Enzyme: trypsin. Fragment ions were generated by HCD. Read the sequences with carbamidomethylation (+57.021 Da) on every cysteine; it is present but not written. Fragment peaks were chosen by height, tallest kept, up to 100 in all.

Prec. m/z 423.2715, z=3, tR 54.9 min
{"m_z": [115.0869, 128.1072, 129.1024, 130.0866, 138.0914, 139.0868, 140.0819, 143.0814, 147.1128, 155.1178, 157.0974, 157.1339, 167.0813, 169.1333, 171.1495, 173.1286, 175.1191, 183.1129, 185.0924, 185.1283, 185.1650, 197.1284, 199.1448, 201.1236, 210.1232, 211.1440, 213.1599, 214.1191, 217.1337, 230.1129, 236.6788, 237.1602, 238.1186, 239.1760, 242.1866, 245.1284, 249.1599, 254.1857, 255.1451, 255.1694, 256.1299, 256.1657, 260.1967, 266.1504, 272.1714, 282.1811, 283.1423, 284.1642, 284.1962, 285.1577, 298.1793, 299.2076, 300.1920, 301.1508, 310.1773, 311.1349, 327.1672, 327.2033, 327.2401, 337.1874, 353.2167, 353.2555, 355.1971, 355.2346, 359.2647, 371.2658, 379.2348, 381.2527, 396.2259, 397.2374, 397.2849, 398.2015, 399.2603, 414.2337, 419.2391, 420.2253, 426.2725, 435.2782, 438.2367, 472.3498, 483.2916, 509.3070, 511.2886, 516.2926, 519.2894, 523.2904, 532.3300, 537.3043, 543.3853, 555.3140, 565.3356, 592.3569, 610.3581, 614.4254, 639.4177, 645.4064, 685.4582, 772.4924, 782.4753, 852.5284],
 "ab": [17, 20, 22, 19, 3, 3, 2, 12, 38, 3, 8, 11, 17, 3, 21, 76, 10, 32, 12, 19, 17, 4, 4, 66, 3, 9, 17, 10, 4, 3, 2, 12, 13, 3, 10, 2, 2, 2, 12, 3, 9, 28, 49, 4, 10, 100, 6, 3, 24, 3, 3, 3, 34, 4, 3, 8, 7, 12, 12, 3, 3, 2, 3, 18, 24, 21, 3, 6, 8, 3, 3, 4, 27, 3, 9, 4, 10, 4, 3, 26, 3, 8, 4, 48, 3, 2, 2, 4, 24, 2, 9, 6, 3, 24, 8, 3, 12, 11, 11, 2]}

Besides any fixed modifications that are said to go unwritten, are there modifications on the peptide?
Modifications to report: none.

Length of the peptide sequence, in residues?
13 residues.

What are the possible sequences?
VTVVPSAAALVIK
Chance of being right: 99%

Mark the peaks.
ion	m/z
b3-H2O	282.1811
a2	173.1286
b2	201.1236
y2	260.1967
y1	147.1128
b3	300.1920
b2-H2O	183.1129
internal AAL	256.1657
b4	399.2603
y4	472.3498
internal ALV	284.1962
y5	543.3853
y3	359.2647
y6	614.4254
y1-H2O	129.1024
a4	371.2658
internal VV-CO	171.1495
y1-NH3	130.0866
internal AL	185.1283
internal AALV	355.2346
internal LV-CO	185.1650
internal PS-H2O	167.0813
internal LV	213.1599
internal AA-CO	115.0869
internal PSA-H2O	238.1186
internal AAAL	327.2033
internal PS	185.0924
y7	685.4582
internal AA	143.0814
y8	772.4924
internal AL-CO	157.1339
internal AAA	214.1191
y9-H2O++	426.2725
y2-H2O	242.1866
b6-H2O	565.3356
internal PSA	256.1299
internal PS-CO	157.0974
internal PSAA	327.1672
b4-H2O	381.2527
internal PSAAAL	511.2886
internal VP	197.1284
y9++	435.2782
internal PSAAA	398.2015
internal SAAA	301.1508
internal VV	199.1448
internal VPSA	355.1971
internal VP-CO	169.1333
internal SAA	230.1129
y4++	236.6788

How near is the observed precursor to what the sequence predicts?
The m/z calculates to 423.2710, so the error is +1.2 ppm.

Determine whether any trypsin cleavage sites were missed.
No, none.

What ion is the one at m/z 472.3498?
m/z 472.3498 is assigned as y4, that is, the last 4 residues (LVIK), charge 1+.